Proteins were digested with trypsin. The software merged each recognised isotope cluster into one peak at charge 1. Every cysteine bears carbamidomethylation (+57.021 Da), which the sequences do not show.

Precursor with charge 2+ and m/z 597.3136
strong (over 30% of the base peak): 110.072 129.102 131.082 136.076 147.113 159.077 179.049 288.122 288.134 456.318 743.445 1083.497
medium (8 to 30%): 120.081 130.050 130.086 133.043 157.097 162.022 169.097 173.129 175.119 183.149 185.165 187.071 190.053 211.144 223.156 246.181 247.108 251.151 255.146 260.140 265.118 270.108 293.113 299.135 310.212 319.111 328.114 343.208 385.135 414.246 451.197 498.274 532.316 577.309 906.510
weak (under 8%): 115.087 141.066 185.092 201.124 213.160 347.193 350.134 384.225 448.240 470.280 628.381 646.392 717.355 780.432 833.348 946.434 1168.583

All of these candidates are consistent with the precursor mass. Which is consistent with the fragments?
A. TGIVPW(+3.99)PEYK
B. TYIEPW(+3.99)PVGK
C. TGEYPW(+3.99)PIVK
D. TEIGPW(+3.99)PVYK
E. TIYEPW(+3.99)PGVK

Option C. Matching b and y ions: 2 for A, 2 for B, 8 for C, 1 for D and 2 for E.

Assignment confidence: probable
Peak annotations: {"y1-H2O": 129.102, "y1-NH3": 130.086, "a2": 131.082, "immonium Y": 136.076, "b2-H2O": 141.066, "y1": 147.113, "b2": 159.077, "PI-CO internal": 183.149, "IV-CO internal": 185.165, "GE internal": 187.071, "PI internal": 211.144, "IV internal": 213.160, "y2": 246.181, "PW(+3.99)-CO internal": 260.140, "EY-CO internal": 265.118, "b3-H2O": 270.108, "b3": 288.122, "PW(+3.99) internal": 288.134, "EY internal": 293.113, "PIV internal": 310.212, "GEY internal": 350.134, "YPW(+3.99) internal": 451.197, "y4": 456.318, "PW(+3.99)PI internal": 498.274, "y5": 646.392, "y6": 743.445, "y7": 906.510}